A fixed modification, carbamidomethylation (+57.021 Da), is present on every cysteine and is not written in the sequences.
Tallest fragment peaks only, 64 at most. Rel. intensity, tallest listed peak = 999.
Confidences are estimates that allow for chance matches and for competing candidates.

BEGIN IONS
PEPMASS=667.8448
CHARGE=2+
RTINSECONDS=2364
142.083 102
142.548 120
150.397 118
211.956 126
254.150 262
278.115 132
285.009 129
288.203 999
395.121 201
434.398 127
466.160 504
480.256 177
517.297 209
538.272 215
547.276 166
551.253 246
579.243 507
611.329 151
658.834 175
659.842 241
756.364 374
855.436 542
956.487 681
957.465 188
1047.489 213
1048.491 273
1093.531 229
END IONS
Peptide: GALHTVSHEDIR, 90%
Modified residues: none; Chemical formula: C56H91N19O19; Monoisotopic mass: 1333.6739 Da; Error: +0.9 ppm; Taxon: Homo sapiens; Neutral mass: 1333.675 Da; Residues the ladder does not order: G1-L3, S7-D10, I11-R12
Assigned peaks:
y2 288.203
b5 480.256
y9-H2O^2 538.272
y9^2 547.276
precursor-H2O^2 658.834
y6 756.364
y7 855.436
y8 956.487
b10 1047.489
b10 M+1 1048.491
y9 1093.531

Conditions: The analysed material came from Homo sapiens. Conditions of this sample: strain: HEK293T; material: cells; genotype: 3x-FLAG empty vector; treatment: anti-FLAG pull-down; extract: anti-FLAG immunoprecipitation. The enzyme used for digestion was trypsin. Fragmentation was carried out by HCD, with Orbitrap Fusion as the instrument.